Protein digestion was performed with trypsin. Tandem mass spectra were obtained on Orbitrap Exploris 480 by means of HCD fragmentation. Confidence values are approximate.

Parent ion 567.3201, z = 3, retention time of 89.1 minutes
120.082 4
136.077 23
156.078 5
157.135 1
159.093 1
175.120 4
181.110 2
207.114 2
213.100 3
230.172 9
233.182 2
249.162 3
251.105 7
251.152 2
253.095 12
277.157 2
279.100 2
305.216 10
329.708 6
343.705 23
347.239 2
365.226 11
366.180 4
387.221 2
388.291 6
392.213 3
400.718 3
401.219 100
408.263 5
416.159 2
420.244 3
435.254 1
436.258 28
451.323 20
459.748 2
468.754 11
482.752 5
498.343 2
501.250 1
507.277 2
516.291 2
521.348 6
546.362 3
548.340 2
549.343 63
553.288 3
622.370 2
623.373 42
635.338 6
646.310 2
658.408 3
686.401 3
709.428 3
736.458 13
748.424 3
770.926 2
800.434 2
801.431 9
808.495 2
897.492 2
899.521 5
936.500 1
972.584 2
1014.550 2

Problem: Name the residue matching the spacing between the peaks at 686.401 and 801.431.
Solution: The gap amounts to 115.030; the matching residue is aspartate (D) at residue mass 115.027.

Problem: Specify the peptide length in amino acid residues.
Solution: Length: 9 residues.

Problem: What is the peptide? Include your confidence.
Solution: [TMTpro]-MLHDYIGDK[TMTpro]
Chance of being right: 0.99

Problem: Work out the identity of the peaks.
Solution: 401.219 = b4++, 549.343 = b2, 623.373 = y3, 436.258 = b1, 343.705 = b3++, 136.077 = immonium Y, 451.323 = y1, 736.458 = y4, 253.095 = int HD, 305.216 = whole tag, 801.431 = b4, 251.105 = int DY-CO, 521.348 = a2, 482.752 = b5++, 408.263 = a1, 899.521 = y5, 366.180 = int LHD, 658.408 = a3, 686.401 = b3, 249.162 = int YI-CO, 392.213 = b4-H2O++, 1014.550 = y6, 279.100 = int DY, 548.340 = y2-H2O, 251.152 = int LH, 416.159 = int HDY, 277.157 = int YI

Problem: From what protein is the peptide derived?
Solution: Puromycin-sensitive aminopeptidase (Npepps, Q11011), residues 448 to 456.

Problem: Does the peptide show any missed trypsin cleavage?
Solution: Zero missed sites.

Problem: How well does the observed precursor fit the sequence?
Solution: Theoretical m/z 567.3160; mass error +7.3 ppm.